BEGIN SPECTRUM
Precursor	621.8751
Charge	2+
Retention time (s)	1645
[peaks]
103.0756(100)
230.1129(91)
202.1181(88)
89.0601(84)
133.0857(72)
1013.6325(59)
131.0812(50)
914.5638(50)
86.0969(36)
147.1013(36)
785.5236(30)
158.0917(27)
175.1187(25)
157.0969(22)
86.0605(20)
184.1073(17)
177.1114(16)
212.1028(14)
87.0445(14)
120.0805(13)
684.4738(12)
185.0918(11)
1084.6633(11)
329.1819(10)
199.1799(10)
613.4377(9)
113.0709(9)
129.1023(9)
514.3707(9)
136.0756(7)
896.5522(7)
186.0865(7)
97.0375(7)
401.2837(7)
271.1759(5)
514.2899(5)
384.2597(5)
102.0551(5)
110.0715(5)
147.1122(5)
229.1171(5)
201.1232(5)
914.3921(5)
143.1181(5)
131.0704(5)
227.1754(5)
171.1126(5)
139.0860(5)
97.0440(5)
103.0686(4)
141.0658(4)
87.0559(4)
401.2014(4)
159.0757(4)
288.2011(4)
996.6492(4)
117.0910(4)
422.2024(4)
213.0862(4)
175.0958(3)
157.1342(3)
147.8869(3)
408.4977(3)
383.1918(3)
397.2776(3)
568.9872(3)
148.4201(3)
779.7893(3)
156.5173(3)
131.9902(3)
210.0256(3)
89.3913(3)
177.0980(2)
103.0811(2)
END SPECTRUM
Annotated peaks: {"86.0969": "immonium L/I", "102.0551": "immonium E", "131.0812": "a1", "143.1181": "int(AV-CO)", "158.0917": "y1-NH3", "159.0757": "b1", "171.1126": "int(AV)", "175.1187": "y1", "199.1799": "int(LL-CO)", "201.1232": "int(VE-CO)", "202.1181": "a2", "212.1028": "b2-H2O", "227.1754": "int(LL)", "229.1171": "int(VE)", "230.1129": "b2", "271.1759": "y2-NH3", "288.2011": "y2", "329.1819": "b3", "384.2597": "y3-NH3", "397.2776": "int(AVLL)", "401.2014": "int(AVET)", "401.2837": "y3", "514.3707": "y4", "613.4377": "y5", "684.4738": "y6", "785.5236": "y7", "896.5522": "y8-H2O", "914.5638": "y8", "1013.6325": "y9", "1084.6633": "y10"}
Best hit: [+57.0215]-TAVETAVLLLR [highly likely]
Modifications: carbamidomethylation on the N-terminus; Molecular formula: C55H99N15O17; Monoisotopic mass: 1241.7343 Da; Error: +1.1 ppm; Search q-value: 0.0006; Protein match: T-complex protein 1 subunit gamma (CCT3, P49368); Position in protein: 508-518; Species: Homo sapiens; Neutral mass: 1241.736 Da; Residues the ladder does not order: none

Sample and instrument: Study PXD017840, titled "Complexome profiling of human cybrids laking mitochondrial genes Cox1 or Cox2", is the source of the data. organism=Homo sapiens. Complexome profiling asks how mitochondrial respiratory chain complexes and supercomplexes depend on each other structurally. The sample: run type: fraction series; strain: 143B osteosarcoma-derived cybrid; genotype: lacking mitochondrial MT-CO1 (Cox1); extract: blue-native gel slice, in-gel tryptic digest; fraction: 37. Protein cleavage by trypsin. Instrument = Q Exactive; fragmentation = HCD.